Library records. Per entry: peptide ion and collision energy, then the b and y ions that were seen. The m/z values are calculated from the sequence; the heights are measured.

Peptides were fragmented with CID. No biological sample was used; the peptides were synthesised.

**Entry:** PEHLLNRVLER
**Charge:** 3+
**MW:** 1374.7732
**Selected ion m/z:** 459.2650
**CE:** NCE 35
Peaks
175.119  4 [y1]
209.126  3 [y3++]
227.103  8 [b2]
336.711  2 [y5++]
364.162  4 [b3]
393.733  5 [y6++]
417.246  3 [y3]
430.741  24 [b7++]
450.275  27 [y7++]
477.246  2 [b4]
480.275  1 [b8++]
506.817  26 [y8++]
516.314  3 [y4]
536.817  3 [b9++]
575.346  100 [y9++]
590.330  2 [b5]
601.338  5 [b10++]
639.867  27 [y10++]
704.373  2 [b6]

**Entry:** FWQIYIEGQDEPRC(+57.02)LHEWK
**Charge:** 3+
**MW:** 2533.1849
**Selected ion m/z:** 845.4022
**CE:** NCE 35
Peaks
333.192  3 [y2]
334.155  15 [b2]
462.214  14 [b3]
563.285  8 [y8++]
575.298  12 [b4]
599.294  2 [y4]
627.806  7 [y9++]
685.320  5 [y10++]
712.378  1 [y5]
738.361  10 [b5]
749.349  4 [y11++]
777.860  38 [y12++]
851.445  2 [b6]
872.408  1 [y6]
898.923  40 [y14++]
980.488  100 [b7]
1028.509  1 [y7]
1037.509  71 [b8]
1101.507  83 [b17++]
1125.562  4 [y8]
1165.568  1 [b9]
1194.066  4 [y18++]
1194.547  7 [b18++]
1254.605  1 [y9]
1280.595  2 [b10]

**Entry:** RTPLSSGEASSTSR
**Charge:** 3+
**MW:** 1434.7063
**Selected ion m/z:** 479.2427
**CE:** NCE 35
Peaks
262.151  6 [y2]
304.654  3 [y6++]
350.193  3 [b7++]
363.199  12 [y3]
414.714  31 [b8++]
441.202  16 [y9++]
450.231  72 [y4]
468.293  100 [b4]
484.718  6 [y10++]
493.749  31 [b10++]
537.263  50 [y5]
555.325  9 [b5]
587.789  9 [b12++]
589.786  19 [y12++]
608.300  16 [y6]
631.305  9 [b13++]
642.357  6 [b6]
699.378  3 [b7]
828.421  9 [b8]

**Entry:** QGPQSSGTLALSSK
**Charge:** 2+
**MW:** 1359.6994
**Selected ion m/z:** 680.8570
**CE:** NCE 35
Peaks
234.145  6 [y2]
283.140  18 [b3]
321.177  47 [y3]
434.261  35 [y4]
505.298  35 [y5]
588.317  100 [y12++]
616.828  6 [y13++]
618.382  18 [y6]
719.430  12 [y7]
776.451  53 [y8]
863.483  71 [y9]
950.515  65 [y10]
1040.537  6 [b11]
1175.627  6 [y12]

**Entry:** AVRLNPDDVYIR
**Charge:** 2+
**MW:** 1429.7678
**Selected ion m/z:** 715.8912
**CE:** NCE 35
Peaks
288.203  1 [y2]
327.214  5 [b3]
440.298  1 [b4]
441.227  2 [b8++]
451.266  3 [y3]
490.762  2 [b9++]
550.335  98 [y4]
552.788  4 [y9++]
554.341  8 [b5]
572.293  2 [b10++]
630.838  2 [y10++]
651.394  2 [b6]
665.362  49 [y5]
766.421  51 [b7]
780.389  2 [y6]
877.441  21 [y7]
881.448  100 [b8]
980.516  11 [b9]
991.484  10 [y8]
1104.568  13 [y9]
1143.579  11 [b10]
1256.663  13 [b11]

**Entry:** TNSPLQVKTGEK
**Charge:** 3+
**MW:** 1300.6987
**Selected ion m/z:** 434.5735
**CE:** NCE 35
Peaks
216.098  15 [b2]
217.616  3 [y4++]
303.130  3 [b3]
395.227  2 [y7++]
451.769  2 [y8++]
500.295  15 [y9++]
543.811  100 [y10++]
600.833  6 [y11++]

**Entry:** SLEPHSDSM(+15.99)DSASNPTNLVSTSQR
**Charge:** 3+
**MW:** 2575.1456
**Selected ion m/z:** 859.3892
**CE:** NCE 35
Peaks
303.178  3 [y2]
330.166  2 [b3]
390.210  12 [y3]
427.219  2 [b4]
491.257  16 [y4]
551.796  44 [y10++]
564.278  2 [b5]
578.289  100 [y5]
601.735  2 [b11++]
608.818  8 [y11++]
637.254  4 [b12++]
651.310  1 [b6]
652.334  5 [y12++]
677.358  73 [y6]
680.770  7 [b13++]
687.852  2 [y13++]
731.368  5 [y14++]
737.791  38 [b14++]
766.337  6 [b7]
786.318  14 [b15++]
788.882  2 [y15++]
790.442  22 [y7]
836.841  14 [b16++]
893.863  6 [b17++]
904.485  21 [y8]
905.915  8 [y17++]
950.405  63 [b18++]
1000.404  63 [b9]
1005.532  8 [y9]
1006.945  4 [y19++]
1043.455  15 [b20++]
1075.474  3 [y20++]
1093.979  14 [b21++]
1102.585  56 [y10]
1115.431  10 [b10]
1124.001  11 [y21++]
1137.495  4 [b22++]
1188.522  4 [y22++]
1201.524  4 [b23++]
1202.463  6 [b11]
1216.628  9 [y11]
1273.500  8 [b12]
1303.660  6 [y12]
1360.532  6 [b13]
1374.697  1 [y13]
1474.575  17 [b14]